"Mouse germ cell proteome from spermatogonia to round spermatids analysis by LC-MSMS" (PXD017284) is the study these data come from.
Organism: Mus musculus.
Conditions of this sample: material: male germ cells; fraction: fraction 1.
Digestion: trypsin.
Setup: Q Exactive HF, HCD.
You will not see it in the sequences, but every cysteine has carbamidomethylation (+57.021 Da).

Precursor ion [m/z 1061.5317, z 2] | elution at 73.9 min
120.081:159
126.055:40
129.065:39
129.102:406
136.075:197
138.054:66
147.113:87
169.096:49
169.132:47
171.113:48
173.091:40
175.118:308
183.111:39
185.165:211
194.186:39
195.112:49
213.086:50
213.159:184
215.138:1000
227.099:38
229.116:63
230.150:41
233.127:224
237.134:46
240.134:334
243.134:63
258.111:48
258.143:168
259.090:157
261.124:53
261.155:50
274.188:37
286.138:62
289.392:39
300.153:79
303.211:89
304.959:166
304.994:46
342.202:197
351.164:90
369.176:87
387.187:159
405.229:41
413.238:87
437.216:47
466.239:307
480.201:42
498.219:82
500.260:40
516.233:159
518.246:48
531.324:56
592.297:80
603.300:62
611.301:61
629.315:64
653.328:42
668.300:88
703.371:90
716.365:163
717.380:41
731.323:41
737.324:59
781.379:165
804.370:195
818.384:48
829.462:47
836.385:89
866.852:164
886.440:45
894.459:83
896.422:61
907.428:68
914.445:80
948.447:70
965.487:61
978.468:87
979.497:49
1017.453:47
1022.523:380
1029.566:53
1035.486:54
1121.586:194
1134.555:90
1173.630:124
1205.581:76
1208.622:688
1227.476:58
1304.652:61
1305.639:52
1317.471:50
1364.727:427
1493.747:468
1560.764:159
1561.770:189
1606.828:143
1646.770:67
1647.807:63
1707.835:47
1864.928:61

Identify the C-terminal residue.
Arginine (R)

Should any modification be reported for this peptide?
No modification to report.

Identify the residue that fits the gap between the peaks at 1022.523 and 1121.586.
Taking the difference yields 99.063, in agreement with valine (V), residue mass 99.068.

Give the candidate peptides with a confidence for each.
* EKEEIEGVSVGAILSDYQR, very high, 99%

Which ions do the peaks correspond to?
EI-CO internal (215.138); y11 (1208.622); y14 (1493.747); y13 (1364.727); y9 (1022.523); b2-H2O (240.134); y1 (175.118); y3 (466.239); imm. Y (136.075); y10 (1121.586); b2 (258.143); y6 (781.379); b4 (516.233); b3 (387.187); EE internal (259.090); y15 (1606.828); y5 (668.300); b3-H2O (369.176); y7 (894.459); b4-H2O (498.219); b8 (914.445); IEG internal (300.153); b5 (629.315); EI internal (243.134); EGV internal (286.138); b8-H2O (896.422); b5-H2O (611.301); y8 (965.487); y17 (1864.928); a2 (230.150); GA internal (129.065)

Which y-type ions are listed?
y1, y3, y5, y6, y7, y8, y9, y10, y11, y13, y14, y15 and y17.

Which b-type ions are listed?
b2, b3, b4, b5 and b8.

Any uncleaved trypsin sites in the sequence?
It contains 1, located after K2.

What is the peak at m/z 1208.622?
The peak at m/z 1208.622 belongs to y11, i.e. the last 11 residues (SVGAILSDYQR), charge 1+.